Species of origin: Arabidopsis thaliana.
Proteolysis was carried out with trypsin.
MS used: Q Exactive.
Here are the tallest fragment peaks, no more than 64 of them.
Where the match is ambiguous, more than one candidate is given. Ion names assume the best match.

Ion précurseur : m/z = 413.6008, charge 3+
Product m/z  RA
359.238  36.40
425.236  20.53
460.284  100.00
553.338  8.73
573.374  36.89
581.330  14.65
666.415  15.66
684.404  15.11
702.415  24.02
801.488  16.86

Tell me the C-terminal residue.
Arginine, written R.

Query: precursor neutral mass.
1237.781 Da, i.e. (m/z − 1.00728) × 3.

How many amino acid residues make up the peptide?
Number of residues: 11.

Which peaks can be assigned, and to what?
- y3, 359.238
- internal-PVVE, 425.236
- y4, 460.284
- y5, 573.374
- b6, 666.415
- y6-18, 684.404
- y6, 702.415
- y7, 801.488

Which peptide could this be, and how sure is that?
IKPVVEITAIR
Certainty: 0.99

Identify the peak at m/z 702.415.
The peak at m/z 702.415 comes from y6, that is, the last 6 residues (EITAIR), charge 1+.